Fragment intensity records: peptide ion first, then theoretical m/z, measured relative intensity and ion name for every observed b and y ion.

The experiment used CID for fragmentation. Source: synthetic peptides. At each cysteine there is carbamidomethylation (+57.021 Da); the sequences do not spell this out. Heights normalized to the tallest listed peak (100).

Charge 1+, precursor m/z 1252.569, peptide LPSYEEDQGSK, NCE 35
419.225	16	y4
461.239	1	b4
534.252	20	y5
590.282	5	b5
663.294	21	y6
719.325	8	b6
792.337	13	y7
834.352	45	b7
955.400	38	y8
962.410	22	b8
1019.432	6	b9
1042.432	100	y9
1106.464	11	b10
1139.485	30	y10

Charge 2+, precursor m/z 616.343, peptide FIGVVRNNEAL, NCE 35
203.139	5	y2
261.160	19	b2
318.181	10	b3
332.182	1	y3
393.735	1	b7^2+
417.250	17	b4
446.225	1	y4
450.756	2	b8^2+
457.756	1	y8^2+
486.267	6	y9^2+
515.277	34	b9^2+
516.318	9	b5
542.809	12	y10^2+
550.796	100	b10^2+
560.267	6	y5
672.419	7	b6
716.369	22	y6
786.462	4	b7
815.437	48	y7
900.505	5	b8
914.505	5	y8
971.527	72	y9
1029.548	16	b9
1084.611	1	y10
1100.585	5	b10

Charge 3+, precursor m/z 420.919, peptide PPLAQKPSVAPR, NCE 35
175.119	1	y1
195.113	2	b2
265.158	1	y5^2+
272.172	4	y2
308.197	4	b3
313.685	83	y6^2+
318.197	2	b6^2+
343.209	11	y3
366.724	11	b7^2+
377.732	3	y7^2+
379.234	10	b4
410.240	7	b8^2+
441.761	1	y8^2+
442.277	15	y4
459.774	3	b9^2+
477.280	23	y9^2+
495.293	3	b10^2+
507.293	16	b5
529.309	19	y5
533.822	33	y10^2+
543.819	1	b11^2+
582.348	100	y11^2+
626.362	44	y6
635.388	37	b6
732.440	1	b7
754.457	2	y7
819.472	1	b8
882.516	1	y8
953.553	1	y9
989.578	1	b10

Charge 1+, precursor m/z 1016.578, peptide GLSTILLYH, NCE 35
319.140	29	y2
432.224	48	y3
472.277	15	b5
545.308	59	y4
585.361	62	b6
658.392	14	y5
698.445	75	b7
759.440	25	y6
846.472	31	y7
861.508	100	b8
959.556	2	y8

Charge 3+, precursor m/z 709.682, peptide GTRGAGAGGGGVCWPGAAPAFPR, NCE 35
222.122	1	b5^2+
250.632	1	b6^2+
272.172	9	y2
286.151	1	b7^2+
294.169	6	y5^2+
315.178	3	b3
343.172	1	b9^2+
365.206	1	y7^2+
372.199	3	b4
400.194	4	b11^2+
419.240	1	y3
442.243	55	y9^2+
443.236	7	b5
490.277	3	y4
500.258	3	b6
529.743	9	b13^2+
535.283	24	y10^2+
571.295	11	b7
587.330	58	y5
615.298	22	y11^2+
622.783	81	b14^2+
628.316	12	b8
658.367	34	y6
671.309	17	b15^2+
685.338	34	b9
693.343	23	y13^2+
721.854	4	y14^2+
729.404	7	y7
735.339	23	b17^2+
742.359	5	b10
770.857	48	b18^2+
786.426	14	y8
799.381	3	b11
814.394	4	y17^2+
842.904	9	y18^2+
854.902	7	b20^2+
878.423	2	y19^2+
883.478	100	y9
898.449	16	b12
906.934	6	y20^2+
928.436	27	b21^2+
1035.508	7	y22^2+
1058.480	8	b13
1069.558	9	y10
1229.588	6	y11
1244.559	22	b14
1328.657	1	y12
1341.612	1	b15
1540.707	1	b18

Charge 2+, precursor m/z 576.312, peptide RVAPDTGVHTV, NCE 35
219.134	4	y2
256.177	1	b2
270.150	1	b5^2+
327.214	5	b3
349.185	1	b7^2+
356.193	15	y3
398.719	1	b8^2+
413.209	1	y8^2+
424.267	1	b4
455.261	1	y4
467.249	99	b9^2+
498.261	1	y10^2+
512.283	2	y5
517.773	100	b10^2+
539.294	73	b5
613.330	36	y6
640.341	2	b6
697.363	6	b7
728.357	1	y7
796.431	73	b8
825.410	5	y8
896.447	1	y9
933.490	9	b9
995.516	2	y10
1034.538	1	b10